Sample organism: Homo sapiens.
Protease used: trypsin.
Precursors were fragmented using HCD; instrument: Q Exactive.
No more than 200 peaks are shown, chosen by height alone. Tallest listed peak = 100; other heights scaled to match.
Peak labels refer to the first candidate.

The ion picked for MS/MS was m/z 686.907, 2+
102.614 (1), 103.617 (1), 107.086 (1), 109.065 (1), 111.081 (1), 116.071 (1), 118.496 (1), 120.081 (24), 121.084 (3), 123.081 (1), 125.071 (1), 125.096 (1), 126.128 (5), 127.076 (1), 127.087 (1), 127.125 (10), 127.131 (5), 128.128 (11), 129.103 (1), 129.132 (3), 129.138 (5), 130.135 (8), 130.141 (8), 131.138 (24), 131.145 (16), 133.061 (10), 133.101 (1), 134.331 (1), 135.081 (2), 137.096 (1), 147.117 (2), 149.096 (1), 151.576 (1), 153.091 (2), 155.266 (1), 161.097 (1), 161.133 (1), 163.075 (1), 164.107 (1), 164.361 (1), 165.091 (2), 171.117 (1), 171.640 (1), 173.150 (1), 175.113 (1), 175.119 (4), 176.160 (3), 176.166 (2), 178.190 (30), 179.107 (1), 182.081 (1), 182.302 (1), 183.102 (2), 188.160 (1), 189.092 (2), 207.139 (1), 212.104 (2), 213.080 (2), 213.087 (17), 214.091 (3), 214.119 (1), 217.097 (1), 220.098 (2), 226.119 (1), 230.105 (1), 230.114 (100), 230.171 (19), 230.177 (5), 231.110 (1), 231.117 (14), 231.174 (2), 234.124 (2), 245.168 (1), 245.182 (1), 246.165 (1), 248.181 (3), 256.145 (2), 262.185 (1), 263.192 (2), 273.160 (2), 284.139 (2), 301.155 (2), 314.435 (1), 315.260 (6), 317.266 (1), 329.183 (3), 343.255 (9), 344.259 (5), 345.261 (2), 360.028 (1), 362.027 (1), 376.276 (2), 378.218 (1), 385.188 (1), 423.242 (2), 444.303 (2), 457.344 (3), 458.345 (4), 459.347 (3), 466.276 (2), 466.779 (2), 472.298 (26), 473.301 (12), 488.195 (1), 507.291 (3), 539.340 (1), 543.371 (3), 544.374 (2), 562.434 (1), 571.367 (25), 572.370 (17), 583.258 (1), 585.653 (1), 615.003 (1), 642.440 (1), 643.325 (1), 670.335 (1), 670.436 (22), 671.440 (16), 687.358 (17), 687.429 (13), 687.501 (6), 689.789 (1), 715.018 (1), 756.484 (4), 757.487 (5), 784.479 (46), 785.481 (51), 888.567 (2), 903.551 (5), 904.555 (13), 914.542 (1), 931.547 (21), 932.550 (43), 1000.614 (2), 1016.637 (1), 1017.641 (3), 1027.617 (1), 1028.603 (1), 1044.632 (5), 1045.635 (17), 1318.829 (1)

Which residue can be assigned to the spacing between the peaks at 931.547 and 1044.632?
Gap: 113.085 | Match: leucine or isoleucine (L/I) | Residue mass: 113.084

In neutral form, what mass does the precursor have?
1371.799 Da; that is (m/z − 1.00728) times 2.

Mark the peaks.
{"133.061": "y1", "230.114": "y2", "329.183": "y3", "343.255": "b1", "472.298": "b2", "571.367": "b3", "670.436": "b4", "784.479": "b5", "931.547": "b6", "1044.632": "b7", "212.104": "y2-18", "213.087": "y2-17", "315.260": "a1", "444.303": "a2", "543.371": "a3", "642.440": "a4", "756.484": "a5", "903.551": "a6", "1016.637": "a7", "214.119": "internal VN", "120.081": "Imm-F", "230.171": "tag ion", "126.128": "reporter", "127.125": "reporter", "127.131": "reporter", "128.128": "reporter", "129.132": "reporter", "129.138": "reporter", "130.135": "reporter", "130.141": "reporter", "131.138": "reporter", "131.145": "reporter", "121.084": "Imm-F M+1", "214.091": "y2-17 M+1", "473.301": "b2 M+1", "544.374": "a3 M+1", "572.370": "b3 M+1", "671.440": "b4 M+1"}

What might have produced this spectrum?
[TMT6plex]-IEVVNFLVPN
ID confidence: 0.99
Other possibilities: none close

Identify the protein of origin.
Erlin-2 (ERLIN2, O94905), residues 89 to 98.

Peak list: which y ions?
y1, y2 and y3.